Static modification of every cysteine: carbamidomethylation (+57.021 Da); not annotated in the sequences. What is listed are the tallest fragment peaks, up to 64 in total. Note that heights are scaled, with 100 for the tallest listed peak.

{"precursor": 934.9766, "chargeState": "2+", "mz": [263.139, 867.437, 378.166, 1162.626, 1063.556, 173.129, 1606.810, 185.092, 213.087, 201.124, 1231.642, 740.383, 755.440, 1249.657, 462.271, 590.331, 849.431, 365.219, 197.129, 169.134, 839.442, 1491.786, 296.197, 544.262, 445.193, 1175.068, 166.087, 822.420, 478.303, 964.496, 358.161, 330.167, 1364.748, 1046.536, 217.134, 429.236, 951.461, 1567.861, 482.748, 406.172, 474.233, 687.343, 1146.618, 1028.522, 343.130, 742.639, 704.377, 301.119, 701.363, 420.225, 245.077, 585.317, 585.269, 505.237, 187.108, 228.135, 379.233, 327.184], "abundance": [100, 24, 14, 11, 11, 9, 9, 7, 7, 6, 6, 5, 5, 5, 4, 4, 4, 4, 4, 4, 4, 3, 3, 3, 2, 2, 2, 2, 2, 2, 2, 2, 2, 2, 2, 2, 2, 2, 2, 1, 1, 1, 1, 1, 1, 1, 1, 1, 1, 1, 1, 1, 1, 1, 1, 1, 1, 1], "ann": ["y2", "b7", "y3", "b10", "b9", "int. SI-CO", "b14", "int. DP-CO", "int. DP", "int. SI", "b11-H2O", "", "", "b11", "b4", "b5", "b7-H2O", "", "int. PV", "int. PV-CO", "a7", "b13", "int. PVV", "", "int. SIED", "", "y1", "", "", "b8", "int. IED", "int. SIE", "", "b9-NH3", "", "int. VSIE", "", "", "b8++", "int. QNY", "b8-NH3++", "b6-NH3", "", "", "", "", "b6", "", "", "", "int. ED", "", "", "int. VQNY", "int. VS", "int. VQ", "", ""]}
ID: KSFVQNYPVVSIEDPF
Confidence in the match: 0.99
Competing matches: none close
Calculated mass: 1867.9356 Da
Precursor error: +1.6 ppm
Intensity explained: 86%
Backbone bonds with an ion: 11 of 15
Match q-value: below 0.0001
Protein match: Alpha-enolase (Eno1, P17182)
Residues: 281-296
Protein's organism: Mus musculus
Measured neutral mass: 1867.939 Da
Order not shown by the fragments: K1-V4, I12-E13

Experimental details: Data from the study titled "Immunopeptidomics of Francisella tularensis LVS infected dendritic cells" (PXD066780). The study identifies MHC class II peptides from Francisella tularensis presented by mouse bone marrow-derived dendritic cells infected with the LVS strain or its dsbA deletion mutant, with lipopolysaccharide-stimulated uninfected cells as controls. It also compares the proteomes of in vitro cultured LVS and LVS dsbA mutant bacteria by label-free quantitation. No protease digestion was performed before the peptides were measured. Source instrument: Q Exactive.